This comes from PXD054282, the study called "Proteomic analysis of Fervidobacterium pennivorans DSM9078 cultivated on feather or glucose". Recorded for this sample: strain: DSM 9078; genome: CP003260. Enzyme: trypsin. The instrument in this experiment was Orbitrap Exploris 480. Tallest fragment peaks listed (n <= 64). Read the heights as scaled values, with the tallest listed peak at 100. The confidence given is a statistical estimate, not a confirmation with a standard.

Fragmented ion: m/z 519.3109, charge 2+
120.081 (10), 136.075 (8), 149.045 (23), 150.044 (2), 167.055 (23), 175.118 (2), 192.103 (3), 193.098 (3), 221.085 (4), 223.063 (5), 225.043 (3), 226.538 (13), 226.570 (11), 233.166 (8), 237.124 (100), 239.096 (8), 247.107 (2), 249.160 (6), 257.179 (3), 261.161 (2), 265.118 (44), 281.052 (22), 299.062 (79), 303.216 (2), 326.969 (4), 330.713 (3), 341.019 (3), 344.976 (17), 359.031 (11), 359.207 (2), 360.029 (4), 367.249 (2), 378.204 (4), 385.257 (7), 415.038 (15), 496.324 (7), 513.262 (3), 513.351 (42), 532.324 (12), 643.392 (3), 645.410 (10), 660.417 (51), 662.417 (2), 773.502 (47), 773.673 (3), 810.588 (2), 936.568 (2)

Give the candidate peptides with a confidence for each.
TYIFPIRK (99%)

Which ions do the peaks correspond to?
imm. F at 120.081, imm. Y at 136.075, int IF-CO at 233.166, a2 at 237.124, b2-H2O at 247.107, y4²⁺ at 257.179, int IF at 261.161, b2 at 265.118, y2 at 303.216, y5²⁺ at 330.713, b3 at 378.204, y4-NH3 at 496.324, y4 at 513.351, y5-NH3 at 643.392, y5 at 660.417, y6 at 773.502, y7 at 936.568